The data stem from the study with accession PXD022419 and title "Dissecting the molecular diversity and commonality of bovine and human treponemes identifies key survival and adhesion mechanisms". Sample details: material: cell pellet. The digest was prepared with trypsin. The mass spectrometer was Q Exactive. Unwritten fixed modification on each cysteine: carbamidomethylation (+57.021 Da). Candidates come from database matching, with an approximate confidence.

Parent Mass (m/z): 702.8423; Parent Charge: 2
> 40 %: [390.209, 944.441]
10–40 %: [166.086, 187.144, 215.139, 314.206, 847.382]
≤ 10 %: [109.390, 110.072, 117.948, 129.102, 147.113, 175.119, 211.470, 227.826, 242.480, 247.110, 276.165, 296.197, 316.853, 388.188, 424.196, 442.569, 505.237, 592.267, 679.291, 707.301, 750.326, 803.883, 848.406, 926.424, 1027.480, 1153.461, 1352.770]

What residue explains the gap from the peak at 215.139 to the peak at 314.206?
Between the peaks lies a gap of 99.067, matching valine (V), for which the residue mass is 99.068.

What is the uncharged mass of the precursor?
A neutral mass of 1403.670 Da follows from (m/z − 1.00728) × 2.

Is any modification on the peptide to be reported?
Yes. To report: oxidation on M4 and deamidation on N10.

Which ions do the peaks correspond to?
175.119 y1 +R
390.209 y4 +GTG
505.237 y5 +N(+0.98)
592.267 y6 +S
679.291 y7 +S
750.326 y8 +A
847.382 y9 +P
424.196 y9^2
944.441 y10 +P
215.139 b2 +TL
314.206 b3 +V
926.424 y10-18
1027.480 y11-64
296.197 b3-18
187.144 a2
247.110 int(VM(+15.99))

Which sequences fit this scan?
TLVM(+15.99)PPASSN(+0.98)GTGR 0.98

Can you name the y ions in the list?
y1, y4, y5, y6, y7, y8, y9 and y10.